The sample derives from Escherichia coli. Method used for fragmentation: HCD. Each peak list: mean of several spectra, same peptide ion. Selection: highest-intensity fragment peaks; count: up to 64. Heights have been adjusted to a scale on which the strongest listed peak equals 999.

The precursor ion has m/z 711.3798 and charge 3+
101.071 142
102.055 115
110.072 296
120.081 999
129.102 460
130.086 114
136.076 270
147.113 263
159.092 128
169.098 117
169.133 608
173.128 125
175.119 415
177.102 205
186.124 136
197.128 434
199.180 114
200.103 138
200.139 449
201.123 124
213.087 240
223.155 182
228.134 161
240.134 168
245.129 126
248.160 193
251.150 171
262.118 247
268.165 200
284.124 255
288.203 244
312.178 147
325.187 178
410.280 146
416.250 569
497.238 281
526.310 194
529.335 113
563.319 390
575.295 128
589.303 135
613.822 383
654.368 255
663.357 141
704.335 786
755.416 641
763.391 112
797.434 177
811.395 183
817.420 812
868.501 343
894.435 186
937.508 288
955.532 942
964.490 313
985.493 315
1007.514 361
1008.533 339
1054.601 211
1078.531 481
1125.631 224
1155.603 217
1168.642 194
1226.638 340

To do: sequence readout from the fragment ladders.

Precursor neutral mass is 2131.118 Da (m/z 711.3798, charge state 3+).

y fragments, read from the C-terminus, starting with one water and one proton (19.018):
y1 175.119: +156.101 = R
y2 312.178: +137.059 = H
y4 526.310: +214.132 = perhaps L/I + T (order unknown)
y5 654.368: +128.058 = Q
y6 755.416: +101.048 = T
y7 868.501: +113.085 = L/I
y8 955.532: +87.031 = S
y9 1054.601: +99.069 = V
y10 1168.642: +114.041 = N
From the last y ion to the intact peptide (MH+): 963.48 = a gap (residues unknown)

Reading the b ions from the N-terminus, with a proton (1.007) as the start:
b ion 575.295: +574.288 = a gap (residues unknown)
b ion 704.335: +129.040 = E
b ion 817.420: +113.085 = L/I
b ion 964.490: +147.070 = F
b ion 1078.531: +114.041 = N

Result: <574.288>ELFNVSLTQ<214.132>HR, incomplete where a mass is shown. Leu and Ile weigh the same, so both are written L.

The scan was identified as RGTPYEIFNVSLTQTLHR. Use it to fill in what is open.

574.288 = RGTPY (calculated 574.286)
214.132 = TL (calculated 214.132)
The peptide's calculated mass is 2131.117 Da.

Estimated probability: 0.99
Peak labels: 175.119: y1; 312.178: y2; 526.310: y4; 654.368: y5; 755.416: y6; 868.501: y7; 955.532: y8; 1054.601: y9; 1168.642: y10; 575.295: b5; 704.335: b6; 817.420: b7; 964.490: b8; 1078.531: b9; 589.303: b10++; 173.128: internal-SL-CO; 201.123: internal-SL; 223.155: internal-LH-CO; 251.150: internal-LH; 262.118: internal-FN; 101.071: imm. Q; 102.055: imm. E; 110.072: imm. H; 120.081: imm. F; 136.076: imm. Y